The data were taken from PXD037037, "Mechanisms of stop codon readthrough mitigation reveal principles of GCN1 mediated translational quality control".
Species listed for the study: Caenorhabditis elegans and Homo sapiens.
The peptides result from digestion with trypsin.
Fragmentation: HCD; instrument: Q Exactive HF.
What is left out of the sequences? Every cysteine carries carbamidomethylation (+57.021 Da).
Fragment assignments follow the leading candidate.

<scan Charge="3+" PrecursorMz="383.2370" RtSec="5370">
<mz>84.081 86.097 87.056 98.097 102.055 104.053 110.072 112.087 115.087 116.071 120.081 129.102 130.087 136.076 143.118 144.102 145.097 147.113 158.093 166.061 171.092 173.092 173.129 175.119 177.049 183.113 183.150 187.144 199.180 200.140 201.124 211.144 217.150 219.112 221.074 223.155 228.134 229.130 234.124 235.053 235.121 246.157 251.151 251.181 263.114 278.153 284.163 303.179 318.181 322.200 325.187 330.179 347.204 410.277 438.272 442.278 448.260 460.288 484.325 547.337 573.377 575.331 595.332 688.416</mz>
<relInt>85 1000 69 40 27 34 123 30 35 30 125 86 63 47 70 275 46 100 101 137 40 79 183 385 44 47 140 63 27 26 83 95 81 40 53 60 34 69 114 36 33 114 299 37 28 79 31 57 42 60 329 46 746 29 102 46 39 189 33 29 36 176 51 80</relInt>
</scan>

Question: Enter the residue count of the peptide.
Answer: Length: 10 residues.

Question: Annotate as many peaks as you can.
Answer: 175.119 [y1], 246.157 [y2], 347.204 [y3], 460.288 [y4], 573.377 [y5], 251.151 [b2], 575.331 [b5], 688.416 [b6], 158.093 [y1-NH3], 229.130 [y2-NH3], 330.179 [y3-NH3], 442.278 [y4-H2O], 223.155 [a2], 547.337 [a5], 145.097 [int TA-CO], 173.092 [int TA], 183.150 [int PI-CO], 200.140 [int IN-CO], 211.144 [int PI], 228.134 [int IN], 235.121 [int HP], 325.187 [int PIN], 438.272 [int PINL], 86.097 [imm(L/I)], 87.056 [imm(N)], 110.072 [imm(H)], 112.087 [imm(R-NH3)]

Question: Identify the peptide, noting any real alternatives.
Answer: IHPINLLTAR
Match probability: 99%

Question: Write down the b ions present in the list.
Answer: b2, b5 and b6.

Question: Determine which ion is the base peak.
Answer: The peak at m/z 86.097 is assigned to imm(L/I), which represents the immonium ion of leucine or isoleucine.

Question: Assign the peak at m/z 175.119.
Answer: m/z 175.119: y1, the last residue (R), charge 1+.

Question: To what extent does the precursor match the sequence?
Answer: The m/z should be 383.2364 in theory, so the error is +1.6 ppm.